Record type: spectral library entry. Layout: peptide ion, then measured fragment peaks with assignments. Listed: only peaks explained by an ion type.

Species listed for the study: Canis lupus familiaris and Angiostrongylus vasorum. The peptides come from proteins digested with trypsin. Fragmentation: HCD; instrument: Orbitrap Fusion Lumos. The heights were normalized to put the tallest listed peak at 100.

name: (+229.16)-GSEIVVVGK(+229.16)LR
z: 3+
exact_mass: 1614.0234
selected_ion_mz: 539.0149
mzs: [175.118,230.169,287.190,288.202,374.223,392.766,401.278,450.812,475.272,500.345,503.265,514.355,533.010,556.889,588.355,616.349,621.410,627.435,664.420,685.454,687.420,702.481,715.417,720.959,784.522,801.550,814.485,883.591,900.616,913.555,999.685,1112.768]
intensities: [39,43,6,6,5,7,6,12,10,11,83,7,7,17,10,91,8,8,30,41,9,36,100,21,27,46,32,13,41,6,39,6]
ion: ["y1","cleaved tag","b1","y2","b2","y5-NH3^2+","y5^2+","y6^2+","a3","y7^2+","b3","int(VGK(+229.16))","prec-H2O^3+","y8^2+","a4","b4","y9^2+","int(VGK(+229.16)L)","b9^2+","y4-NH3","a5","y4","b5","b10^2+","y5-NH3","y5","b6","y6-NH3","y6","b7","y7","y8"]
Confidence: 0.99

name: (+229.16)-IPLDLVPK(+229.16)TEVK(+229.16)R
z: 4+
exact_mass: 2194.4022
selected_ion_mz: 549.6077
mzs: [175.118,183.148,211.143,230.169,315.258,316.225,326.170,343.253,439.253,439.286,472.309,510.003,553.388,618.391,649.415,649.912,658.425,668.416,707.958,764.501,781.500,822.015,878.553,927.084]
intensities: [21,10,5,60,18,9,18,50,11,21,7,59,8,100,8,40,91,70,10,14,24,23,7,13]
ion: ["y1","int(PL-CO)","int(PL)","cleaved tag","a1","y3^2+","int(PLD)","b1","int(PLDL)","y7^3+","y8^3+","y9^3+","b3","y12^3+","y7-H2O^2+","y7-NH3^2+","y7^2+","b4","y8^2+","y9^2+","b5","y10^2+","y11^2+","y12^2+"]
Confidence: 0.99